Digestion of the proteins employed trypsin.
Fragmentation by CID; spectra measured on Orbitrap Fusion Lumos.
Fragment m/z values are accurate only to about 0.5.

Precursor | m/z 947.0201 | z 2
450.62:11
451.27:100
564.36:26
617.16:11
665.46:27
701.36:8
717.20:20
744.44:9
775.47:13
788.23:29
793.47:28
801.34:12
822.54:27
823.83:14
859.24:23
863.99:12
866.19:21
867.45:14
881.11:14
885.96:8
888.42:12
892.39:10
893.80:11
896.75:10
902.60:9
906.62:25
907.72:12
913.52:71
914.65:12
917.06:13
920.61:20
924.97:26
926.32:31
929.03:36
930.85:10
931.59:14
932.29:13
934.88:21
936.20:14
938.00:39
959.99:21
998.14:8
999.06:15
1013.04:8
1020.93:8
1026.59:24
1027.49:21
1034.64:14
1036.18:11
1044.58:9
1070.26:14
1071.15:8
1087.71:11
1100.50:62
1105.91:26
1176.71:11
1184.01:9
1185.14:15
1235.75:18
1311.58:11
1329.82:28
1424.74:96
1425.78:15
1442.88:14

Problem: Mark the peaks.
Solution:
mz,ion
451.27,y1
1424.74,b13-H2O
1100.50,b10
938.00,precursor-H2O(2+)
788.23,b7 or y12(2+)
793.47,y4
665.46,y3
564.36,y2
906.62,y5
859.24,b8
717.20,b6
1425.78,b13-H2O M+1
1442.88,b13
1034.64,y6
775.47,y4-H2O
907.72,y5 M+1
1176.71,y8
1311.58,b12-H2O

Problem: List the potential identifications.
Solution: (+42.01)-M(+15.99)EVVEAAAQLQTLK(+304.21)
Chance of being right: 99%

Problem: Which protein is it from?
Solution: H/ACA ribonucleoprotein complex non-core subunit NAF1 (Naf1, Q3UMQ8), residues 1 to 14.

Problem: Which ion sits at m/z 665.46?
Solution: For m/z 665.46, the assignment is y3: the last 3 residues (TLK), charge 1+.